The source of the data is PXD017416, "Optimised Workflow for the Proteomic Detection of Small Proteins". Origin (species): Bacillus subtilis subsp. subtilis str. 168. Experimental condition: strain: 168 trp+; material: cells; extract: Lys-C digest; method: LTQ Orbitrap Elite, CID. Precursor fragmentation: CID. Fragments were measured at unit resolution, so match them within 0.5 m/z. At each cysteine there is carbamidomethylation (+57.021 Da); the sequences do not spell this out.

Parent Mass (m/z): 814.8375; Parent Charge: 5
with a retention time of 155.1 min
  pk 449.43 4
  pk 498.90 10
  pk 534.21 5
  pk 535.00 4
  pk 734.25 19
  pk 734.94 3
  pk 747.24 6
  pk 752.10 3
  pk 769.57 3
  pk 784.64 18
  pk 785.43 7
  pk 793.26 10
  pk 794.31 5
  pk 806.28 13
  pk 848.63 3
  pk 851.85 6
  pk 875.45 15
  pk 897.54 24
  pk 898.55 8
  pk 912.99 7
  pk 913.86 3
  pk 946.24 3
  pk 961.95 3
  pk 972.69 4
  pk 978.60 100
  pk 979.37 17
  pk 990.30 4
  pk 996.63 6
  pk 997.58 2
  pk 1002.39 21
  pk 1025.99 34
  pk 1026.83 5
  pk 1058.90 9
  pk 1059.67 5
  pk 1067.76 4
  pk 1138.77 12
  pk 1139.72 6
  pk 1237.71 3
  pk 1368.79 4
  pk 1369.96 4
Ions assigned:
449.43,b_8²⁺
498.90,b_9²⁺
747.24,y_20³⁺
784.64,b_7
875.45,y_24³⁺
897.54,b_8
898.55,b_8 13C
978.60,y_27³⁺ or b_9-H2O
996.63,b_9
997.58,b_9 13C
1025.99,y_29³⁺
1058.90,y_30³⁺
1067.76,b_10
1138.77,b_11
1139.72,b_11 13C
1368.79,y_25²⁺
Peptide matches:
* (carb)-AIVRDGEIVAAPVLALSLSFDHRMIDGATAQNALNHIK | long shot, 30%
* other | likely, 70%
Observed mass: 4069.151 Da